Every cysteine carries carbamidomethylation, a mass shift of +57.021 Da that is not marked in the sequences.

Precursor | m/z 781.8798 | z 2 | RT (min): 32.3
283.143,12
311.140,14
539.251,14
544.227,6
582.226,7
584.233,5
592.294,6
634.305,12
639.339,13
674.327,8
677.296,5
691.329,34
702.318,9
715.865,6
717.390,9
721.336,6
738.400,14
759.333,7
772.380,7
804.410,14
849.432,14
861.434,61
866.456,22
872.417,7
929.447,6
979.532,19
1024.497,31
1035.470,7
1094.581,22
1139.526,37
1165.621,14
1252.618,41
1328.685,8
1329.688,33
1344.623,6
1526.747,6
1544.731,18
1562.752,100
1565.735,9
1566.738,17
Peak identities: 1562.752 prec+; 861.434 y9+; 1252.618 y12+; 1139.526 y11+; 691.329 y7+; 1024.497 y10+; 539.251 b4+; 311.140 b2+; 804.410 y8+; 283.143 a2+; 634.305 y6+; 702.318 b5+; 759.333 b6+; 872.417 b7+; 929.447 b8+
Putative IDs: {"FYLDYGLGGTDVDK": "firm, 99%"}
PTMs: none; Precursor mass error: +9.6 ppm; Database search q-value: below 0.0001; Neutral mass: 1561.745 Da
Probable co-eluting peptide: MTYADLQVYDLTK, 2+, precursor 780.89. Ions: 582.226 b5+; 639.339 y5+; 1094.581 y9+; 1165.621 y10+; 1328.685 y11+

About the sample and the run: The analysed material came from Phytophthora nicotianae. The sample: material: zoospore flagella membrane fraction; time: zoospore stage; medium: V8 liquid medium, then 2% water agar for 7 days, zoospores released in water; extract: membrane-enriched (Mem-PER), SDS-PAGE gel band in-gel tryptic digest. Cleavage enzyme: trypsin. These spectra were measured on timsTOF Pro.